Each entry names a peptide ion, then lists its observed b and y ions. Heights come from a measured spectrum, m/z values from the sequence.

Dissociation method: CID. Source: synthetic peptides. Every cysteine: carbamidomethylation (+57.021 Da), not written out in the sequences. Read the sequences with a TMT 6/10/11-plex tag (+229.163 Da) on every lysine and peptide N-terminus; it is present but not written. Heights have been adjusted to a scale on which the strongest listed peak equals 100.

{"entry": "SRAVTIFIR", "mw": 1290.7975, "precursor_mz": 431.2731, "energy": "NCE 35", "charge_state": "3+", "mz_array": [175.119, 237.155, 272.674, 274.681, 288.203, 317.202, 322.208, 325.205, 372.732, 374.739, 410.258, 435.271, 473.303, 488.309, 502.808, 544.340, 548.355, 559.350, 649.403, 744.457, 748.472, 819.509, 857.541, 1004.609], "intensity_array": [41, 18, 10, 2, 10, 5, 3, 2, 16, 12, 16, 16, 3, 17, 100, 4, 22, 66, 26, 3, 5, 7, 6, 11], "assignment": ["y1", "b2++", "b3++", "y4++", "y2", "b1", "b4++", "y5++", "b5++", "y6++", "y7++", "y3", "b2", "y8++", "b7++", "b3", "y4", "b8++", "y5", "b5", "y6", "y7", "b6", "b7"]}

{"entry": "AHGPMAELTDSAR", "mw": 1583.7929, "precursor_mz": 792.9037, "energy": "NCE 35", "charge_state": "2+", "mz_array": [246.156, 301.207, 331.677, 333.188, 397.713, 431.717, 438.266, 448.215, 462.234, 495.288, 497.237, 518.776, 545.763, 549.263, 569.300, 574.274, 592.340, 626.813, 642.804, 662.347, 670.329, 705.848, 723.381, 862.427, 923.461, 993.467, 1036.545, 1090.520, 1137.592, 1147.541, 1252.619, 1284.600, 1339.651, 1410.688], "intensity_array": [4, 40, 2, 60, 8, 7, 43, 20, 19, 34, 4, 8, 16, 9, 10, 15, 3, 15, 64, 60, 11, 19, 31, 22, 42, 9, 14, 91, 9, 100, 72, 74, 5, 13], "assignment": ["y2", "b1", "y6++", "y3", "b6++", "y8++", "b2", "y4", "b7++", "b3", "y9++", "b8++", "y10++", "y5", "b9++", "y11++", "b4", "b10++", "y12++", "y6", "b11++", "b12++", "b5", "y8", "b7", "y9", "b8", "y10", "b9", "y11", "b10", "y12", "b11", "b12"]}

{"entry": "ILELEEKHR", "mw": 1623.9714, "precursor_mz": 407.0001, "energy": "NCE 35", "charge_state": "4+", "mz_array": [175.119, 266.831, 309.845, 312.178, 335.222, 343.254, 347.540, 390.554, 399.743, 428.249, 456.338, 464.264, 484.294, 520.806, 585.381, 657.408, 698.465, 827.508], "intensity_array": [2, 2, 4, 3, 11, 16, 45, 4, 27, 1, 28, 100, 3, 40, 51, 1, 7, 1], "assignment": ["y1", "y4+++", "y5+++", "y2", "y3++", "b1", "y6+++", "y7+++", "y4++", "y8+++", "b2", "y5++", "b8+++", "y6++", "b3", "b7++", "b4", "b5"]}

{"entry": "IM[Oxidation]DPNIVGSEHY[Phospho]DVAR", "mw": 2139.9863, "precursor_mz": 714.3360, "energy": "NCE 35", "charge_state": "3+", "mz_array": [230.629, 246.156, 343.254, 345.224, 420.674, 460.251, 485.195, 490.290, 528.711, 557.222, 605.317, 606.756, 663.298, 702.369, 703.281, 720.319, 768.846, 816.412, 826.359, 840.340, 841.378, 898.892, 899.877, 929.496, 948.426, 969.383, 983.945, 1028.565, 1056.415, 1085.586, 1113.436, 1172.618, 1212.505, 1301.661], "intensity_array": [3, 3, 3, 16, 15, 5, 2, 4, 12, 46, 60, 39, 9, 18, 26, 8, 100, 35, 2, 22, 10, 32, 11, 25, 8, 2, 9, 15, 7, 6, 37, 2, 11, 5], "assignment": ["y4++", "y2", "b1", "y3", "y6++", "y4", "y7++", "b2", "y8++", "y9++", "b3", "y10++", "y11++", "b4", "y5", "y12++", "y13++", "b5", "y14++", "y6", "b12++", "b13++", "y15++", "b6", "b14++", "y7", "b15++", "b7", "y8", "b8", "y9", "b9", "y10", "b10"]}

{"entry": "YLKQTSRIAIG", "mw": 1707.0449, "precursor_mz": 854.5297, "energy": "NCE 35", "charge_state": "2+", "mz_array": [393.234, 506.318, 529.346, 546.845, 590.361, 601.875, 616.378, 658.417, 668.411, 717.425, 724.953, 760.472, 817.014, 845.484, 863.576, 991.634, 1092.682, 1179.714, 1202.742, 1315.826], "intensity_array": [5, 3, 2, 2, 2, 2, 5, 4, 33, 5, 23, 100, 74, 28, 3, 5, 3, 2, 7, 7], "assignment": ["b1", "b2", "y5", "b5++", "b6++", "y9++", "y6", "y10++", "b7++", "y7", "b8++", "b9++", "b10++", "y8", "b3", "b4", "b5", "b6", "y9", "y10"]}

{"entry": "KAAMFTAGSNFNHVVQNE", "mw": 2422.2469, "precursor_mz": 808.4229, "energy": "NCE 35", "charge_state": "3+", "mz_array": [262.103, 365.255, 390.162, 430.775, 489.230, 504.309, 554.833, 587.428, 588.299, 590.352, 594.276, 618.862, 658.465, 662.378, 708.829, 719.400, 725.358, 729.502, 782.363, 792.934, 839.401, 847.883, 849.956, 860.543, 883.402, 918.920, 968.019, 986.469, 1007.611, 1017.553, 1081.583, 1100.512, 1108.659, 1138.604, 1179.696, 1187.544, 1244.565, 1315.603, 1416.650], "intensity_array": [5, 8, 5, 14, 6, 13, 23, 6, 5, 27, 3, 15, 4, 15, 5, 15, 8, 5, 9, 39, 8, 3, 66, 5, 1, 54, 72, 4, 3, 100, 35, 4, 1, 5, 3, 1, 6, 3, 1], "assignment": ["y2", "b3++", "y3", "b4++", "y4", "b5++", "b6++", "b1", "y5", "b7++", "y10++", "b8++", "b2", "b9++", "y13++", "b10++", "y6", "b3", "y14++", "b11++", "y7", "y15++", "b12++", "b4", "y16++", "y17++", "b14++", "y8", "b5", "b15++", "b16++", "y9", "b6", "b17++", "b7", "y10", "y11", "y12", "y13"]}

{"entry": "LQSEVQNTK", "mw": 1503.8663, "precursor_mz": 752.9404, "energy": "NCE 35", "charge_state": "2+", "mz_array": [343.254, 360.216, 376.276, 471.313, 474.272, 477.323, 558.345, 581.817, 591.366, 687.387, 719.425, 786.456, 818.493, 914.514, 947.536, 1028.557, 1034.568, 1129.605, 1162.627], "intensity_array": [53, 3, 45, 60, 1, 38, 26, 3, 67, 87, 52, 61, 99, 52, 36, 34, 100, 31, 80], "assignment": ["b1", "y4++", "y1", "b2", "y6++", "y2", "b3", "y8++", "y3", "b4", "y4", "b5", "y5", "b6", "y6", "b7", "y7", "b8", "y8"]}

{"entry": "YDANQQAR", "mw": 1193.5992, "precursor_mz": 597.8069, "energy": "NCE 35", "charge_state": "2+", "mz_array": [175.119, 246.156, 374.215, 393.234, 502.273, 508.260, 579.298, 616.316, 687.353, 693.341, 802.380, 821.399, 949.458, 1020.495], "intensity_array": [3, 3, 3, 15, 7, 100, 33, 4, 97, 17, 23, 17, 16, 19], "assignment": ["y1", "y2", "y3", "b1", "y4", "b2", "b3", "y5", "y6", "b4", "y7", "b5", "b6", "b7"]}